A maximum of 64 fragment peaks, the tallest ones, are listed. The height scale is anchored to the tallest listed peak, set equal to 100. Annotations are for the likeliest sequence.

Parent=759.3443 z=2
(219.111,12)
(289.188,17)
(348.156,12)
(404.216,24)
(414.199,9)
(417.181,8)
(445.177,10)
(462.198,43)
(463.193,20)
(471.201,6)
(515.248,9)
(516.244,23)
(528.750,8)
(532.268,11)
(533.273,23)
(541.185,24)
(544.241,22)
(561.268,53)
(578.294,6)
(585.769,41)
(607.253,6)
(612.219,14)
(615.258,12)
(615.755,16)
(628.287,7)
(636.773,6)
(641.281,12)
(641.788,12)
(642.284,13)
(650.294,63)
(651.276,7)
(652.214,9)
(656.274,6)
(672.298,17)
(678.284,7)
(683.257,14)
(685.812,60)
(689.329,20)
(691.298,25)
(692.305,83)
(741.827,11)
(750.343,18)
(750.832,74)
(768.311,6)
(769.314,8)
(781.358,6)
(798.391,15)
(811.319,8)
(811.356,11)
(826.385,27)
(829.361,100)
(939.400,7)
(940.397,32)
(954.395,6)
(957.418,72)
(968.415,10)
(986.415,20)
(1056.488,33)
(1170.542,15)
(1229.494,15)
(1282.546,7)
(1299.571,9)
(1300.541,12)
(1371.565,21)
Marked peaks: 219.11 b2, 289.19 y3, 348.16 b3, 404.22 y4, 414.20 int. AENV, 445.18 b4-NH3, 462.20 b4, 515.25 y5-NH3, 528.75 y9^2, 532.27 y5, 533.27 a5, 541.19 int. HC[Carbamidomethyl]QD, 544.24 b5-NH3, 561.27 b5, 585.77 y10^2, 615.26 b10^2, 615.76 b10^2 13C, 641.28 y11-H2O^2, 641.79 y11-NH3^2, 642.28 y11-NH3^2 13C, 650.29 y11^2, 672.30 b6-NH3, 685.81 y12^2, 689.33 b6, 692.31 y6, 750.34 parent-H2O^2, 750.83 parent-NH3^2, 798.39 a7, 811.36 y7-H2O, 826.39 b7, 829.36 y7, 939.40 y8-H2O, 940.40 y8-NH3, 957.42 y8, 968.42 b8-H2O, 986.42 b8, 1056.49 y9, 1170.54 y10, 1229.49 b10, 1282.55 b11-H2O, 1299.57 y11, 1300.54 b11, 1371.57 b12
Sequences that fit:
1) FAENVQHC[Carbamidomethyl]QDAAK (firm, 99%)
Elemental formula: C63H96N20O22S
Monoisotopic mass: 1516.6729 Da

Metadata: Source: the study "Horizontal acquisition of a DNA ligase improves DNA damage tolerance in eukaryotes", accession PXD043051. Biological source: Adineta vaga. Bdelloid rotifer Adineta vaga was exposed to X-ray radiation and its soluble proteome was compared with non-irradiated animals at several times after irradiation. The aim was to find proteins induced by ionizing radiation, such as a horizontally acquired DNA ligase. Conditions of this sample: material: whole animal soluble protein extract. The protease used was trypsin. The experiment used timsTOF Pro as its mass spectrometer.